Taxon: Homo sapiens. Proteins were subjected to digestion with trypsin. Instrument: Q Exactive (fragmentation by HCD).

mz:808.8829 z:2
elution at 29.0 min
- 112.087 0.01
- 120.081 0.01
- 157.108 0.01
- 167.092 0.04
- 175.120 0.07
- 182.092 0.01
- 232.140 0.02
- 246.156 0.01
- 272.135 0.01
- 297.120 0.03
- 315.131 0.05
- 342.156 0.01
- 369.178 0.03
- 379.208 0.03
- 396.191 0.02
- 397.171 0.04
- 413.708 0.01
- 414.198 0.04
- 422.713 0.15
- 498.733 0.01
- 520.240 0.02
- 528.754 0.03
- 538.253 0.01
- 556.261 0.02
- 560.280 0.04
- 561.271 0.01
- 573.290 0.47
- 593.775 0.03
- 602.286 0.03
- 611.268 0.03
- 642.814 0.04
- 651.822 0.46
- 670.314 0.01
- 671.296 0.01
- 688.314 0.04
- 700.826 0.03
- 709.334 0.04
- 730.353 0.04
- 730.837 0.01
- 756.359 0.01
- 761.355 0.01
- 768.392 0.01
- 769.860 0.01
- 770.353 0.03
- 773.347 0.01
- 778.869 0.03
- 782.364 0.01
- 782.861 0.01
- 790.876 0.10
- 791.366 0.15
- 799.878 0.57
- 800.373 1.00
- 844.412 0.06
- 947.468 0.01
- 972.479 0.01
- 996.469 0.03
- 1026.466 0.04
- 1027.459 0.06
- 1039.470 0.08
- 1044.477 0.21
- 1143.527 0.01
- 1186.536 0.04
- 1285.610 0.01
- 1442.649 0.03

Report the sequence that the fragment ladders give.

The precursor sits at m/z 808.8829 with charge 2+, so the neutral mass is 1615.751 Da.

We read the y series from the C-terminus, starting from water plus a proton (19.018):
y1 175.120: +156.102 = R
y2 232.140: +57.020 = G
y3 379.208: +147.068 = F
y4 573.290: +194.082 = H(+57.02)
y5 688.314: +115.024 = D
y6 844.412: +156.098 = R
The gap from the last y ion to the whole peptide (MH+) is 772.35, which corresponds to unidentified residues

b ions: N-terminus first, starting mass one proton (1.007):
b ion 315.131: +314.124 = possibly Q + W
b ion 414.198: +99.067 = V
b ion 561.271: +147.073 = F
b ion 773.347: +212.076 = possibly D + P
b ion 1044.477: +271.130 = possibly D + R
b ion 1442.649: +398.172 = unidentified residues
The gap from the last b ion to the whole peptide (MH+, less water) is 156.10, which corresponds to R

These steps get as far as <314.124>VF<212.076>RDH[Carbamidomethyl]FGR, leaving the gaps open.

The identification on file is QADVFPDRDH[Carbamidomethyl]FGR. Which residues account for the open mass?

Gap 314.124 -> QAD (314.123)
Gap 212.076 -> PD (212.080)
Peptide mass: 1615.749 Da (calculated).

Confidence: fairly confident
Fragment assignments: y(1) = 175.120, y(2) = 232.140, y(3) = 379.208, y(4) = 573.290, y(5) = 688.314, y(6) = 844.412, y(6)++ = 422.713, y(8)++ = 528.754, y(9)++ = 602.286, y(10)++ = 651.822, y(11)++ = 709.334, b(3) = 315.131, b(4) = 414.198, b(5) = 561.271, b(7) = 773.347, b(9) = 1044.477, b(12) = 1442.649, y(1)-H2O = 157.108, y(4)-NH3 = 556.261, y(5)-NH3 = 671.296, y(6)-H2O++ = 413.708, y(8)-NH3 = 1039.470, y(8)-NH3++ = 520.240, y(9)-NH3 = 1186.536, y(9)-NH3++ = 593.775, y(10)-NH3 = 1285.610, y(10)-H2O++ = 642.814, y(11)-NH3++ = 700.826, b(2)-H2O = 182.092, b(3)-H2O = 297.120, b(4)-H2O = 396.191, b(4)-NH3 = 397.171, b(9)-H2O = 1026.466, b(9)-NH3 = 1027.459, b(10)-NH3++ = 611.268, precursor-H2O++ = 799.878, precursor-NH3++ = 800.373, internal DR = 272.135, internal H[Carbamidomethyl]F = 342.156, immonium R-NH3 = 112.087, immonium F = 120.081